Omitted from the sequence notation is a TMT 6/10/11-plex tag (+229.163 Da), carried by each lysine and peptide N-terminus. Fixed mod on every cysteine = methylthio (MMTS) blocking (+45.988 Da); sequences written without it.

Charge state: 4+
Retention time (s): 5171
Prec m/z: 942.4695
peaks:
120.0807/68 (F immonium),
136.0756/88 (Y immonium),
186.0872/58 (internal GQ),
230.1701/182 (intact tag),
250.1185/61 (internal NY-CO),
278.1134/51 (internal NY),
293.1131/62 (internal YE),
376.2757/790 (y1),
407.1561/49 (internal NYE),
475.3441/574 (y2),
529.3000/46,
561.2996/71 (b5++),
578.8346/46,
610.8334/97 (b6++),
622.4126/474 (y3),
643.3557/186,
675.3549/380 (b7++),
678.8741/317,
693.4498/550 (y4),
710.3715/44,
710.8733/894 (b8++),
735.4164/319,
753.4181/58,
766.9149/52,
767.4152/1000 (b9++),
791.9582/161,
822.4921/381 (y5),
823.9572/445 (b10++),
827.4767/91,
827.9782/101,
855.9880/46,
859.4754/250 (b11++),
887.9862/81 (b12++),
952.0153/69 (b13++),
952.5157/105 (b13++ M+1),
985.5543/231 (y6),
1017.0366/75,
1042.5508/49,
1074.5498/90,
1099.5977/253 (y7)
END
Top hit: M[Oxidation]KEEEVEALLAGQEDSNGCINYEAFVK with an M+1 precursor, probability 0.55 / M[Oxidation]KEEEVEALLAGQEDSN[Deamidated]GCINYEAFVK, probability 0.30 / M[Oxidation]KEEEVEALLAGQ[Deamidated]EDSNGCINYEAFVK, probability 0.05
Source protein: Myosin light chain 1/3, skeletal muscle isoform (Myl1, P05977); Protein positions: 157-183; Measured neutral mass: 3765.849 Da (M+1 peak)

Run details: The material is from Mus musculus. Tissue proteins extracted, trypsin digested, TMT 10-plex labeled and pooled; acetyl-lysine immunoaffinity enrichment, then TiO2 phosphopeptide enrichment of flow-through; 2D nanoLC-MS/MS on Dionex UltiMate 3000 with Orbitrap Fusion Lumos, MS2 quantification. The sample: strain: C57BL/6J; material: quadriceps muscle; extract: TiO2 phosphopeptide enrichment (acetyl-lysine flow-through); sex: male; mixed groups: young, aged, aged + Corylin, pooled reference. The sample was digested using trypsin. Source instrument: Orbitrap Fusion Lumos.